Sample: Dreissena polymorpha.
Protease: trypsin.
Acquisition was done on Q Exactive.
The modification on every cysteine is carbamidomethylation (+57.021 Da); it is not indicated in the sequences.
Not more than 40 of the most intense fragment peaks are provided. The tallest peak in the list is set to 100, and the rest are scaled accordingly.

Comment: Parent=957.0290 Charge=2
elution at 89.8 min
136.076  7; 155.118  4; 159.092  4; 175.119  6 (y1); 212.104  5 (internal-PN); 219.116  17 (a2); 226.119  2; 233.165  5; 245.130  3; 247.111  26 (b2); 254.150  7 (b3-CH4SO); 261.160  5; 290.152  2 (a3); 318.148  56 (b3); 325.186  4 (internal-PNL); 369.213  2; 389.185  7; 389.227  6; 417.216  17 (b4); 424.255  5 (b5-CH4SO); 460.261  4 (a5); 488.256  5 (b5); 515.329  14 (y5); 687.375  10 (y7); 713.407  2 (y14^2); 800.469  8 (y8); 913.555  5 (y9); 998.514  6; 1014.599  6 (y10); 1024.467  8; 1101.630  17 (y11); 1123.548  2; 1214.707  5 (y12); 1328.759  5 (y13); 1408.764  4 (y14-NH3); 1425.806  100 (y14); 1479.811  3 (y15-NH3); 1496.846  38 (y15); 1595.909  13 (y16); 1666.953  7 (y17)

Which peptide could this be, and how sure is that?
#1 M(+15.99)VAVAPNLSTLIGDLVGAR (99%)

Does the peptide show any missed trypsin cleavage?
No, none.

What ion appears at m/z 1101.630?
What appears at m/z 1101.630 is y11, namely the last 11 residues (STLIGDLVGAR), charge 1+.

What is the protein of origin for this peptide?
Nucleolar protein 56 (DPMN_168281, A0A9D4IVS5), residues 292 to 310; it is shared, with other genes numbering 1.